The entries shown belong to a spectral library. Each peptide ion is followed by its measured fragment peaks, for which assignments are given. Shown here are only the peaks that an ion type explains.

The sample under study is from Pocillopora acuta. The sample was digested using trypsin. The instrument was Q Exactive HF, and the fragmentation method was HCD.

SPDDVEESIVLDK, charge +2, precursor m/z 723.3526
102.055 25 imm E
129.102 100 y1-H2O
130.086 24 y1-NH3
147.113 51 y1
157.097 30 a2
185.092 26 b2
262.140 19 y2
328.113 16 int. PDD
375.224 41 y3
415.143 28 b4
932.494 30 y8
1031.556 17 y9
1261.610 17 y11
Reliability: 0.99

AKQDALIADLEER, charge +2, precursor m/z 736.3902
102.055 17 imm E
175.119 45 y1
183.113 14 b2-NH3
200.139 73 b2
201.124 19 int. DL-CO
216.098 15 int. QD-CO
229.119 12 int. DL
244.092 16 int. QD
304.162 31 y2
315.130 22 int. QDA
328.198 36 b3
428.211 16 int. QDAL
443.226 24 b4
514.261 14 b5
546.288 55 y4
627.349 19 b6
627.820 17 y11-H2O²⁺
661.315 31 y5
700.874 19 y12²⁺
727.388 12 precursor-H2O²⁺
732.352 99 y6
740.436 13 b7
845.436 100 y7
958.522 69 y8
1029.557 64 y9
1144.585 83 y10
1255.618 31 y11-NH3
1272.644 74 y11
Reliability: 0.99

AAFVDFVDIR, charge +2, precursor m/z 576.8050
86.097 100 imm L/I
115.087 7 a2
120.081 100 imm F
175.119 20 y1
219.149 43 int. FV-CO
247.144 10 int. FV
288.203 20 y2
290.149 9 b3
764.393 23 y6
863.463 10 y7
Reliability: 0.99

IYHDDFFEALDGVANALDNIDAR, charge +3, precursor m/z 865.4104
186.087 11 int. AN
246.156 64 y2
257.124 8 int. ANA
286.139 10 int. LDG
300.154 7 int. ALD
343.161 7 int. LDN
361.183 17 y3
414.213 11 b3
474.269 7 y4
529.239 7 b4
534.226 12 b8²⁺
569.745 18 b9²⁺
588.310 48 y5
644.266 11 b5
703.336 64 y6
712.310 7 b12²⁺
791.332 29 b6
816.421 76 y7
887.458 46 y8
938.403 27 b7
984.475 15 y9-NH3
1001.500 81 y9
1055.513 26 y10-NH3
1067.446 45 b8
1072.538 100 y10
1120.469 7 b9-H2O
1138.484 79 b9
1171.608 7 y11
1228.626 19 y12
1251.570 16 b10
1326.634 7 y13-NH3
1343.655 18 y13
1366.595 13 b11
1423.614 39 b12
1522.690 8 b13
Reliability: 0.99

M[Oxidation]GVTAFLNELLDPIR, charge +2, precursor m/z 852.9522
120.081 95 imm F
175.119 37 y1
201.124 29 int. VT
205.064 37 b2
228.134 18 int. LN
229.118 20 int. LD
240.135 22 b3-CH4SO
276.136 19 a3
304.132 44 b3
385.255 100 y3
500.285 19 y4
969.538 42 y8
1082.626 50 y9
1229.690 51 y10
1300.731 36 y11
1401.773 72 y12
Reliability: 0.99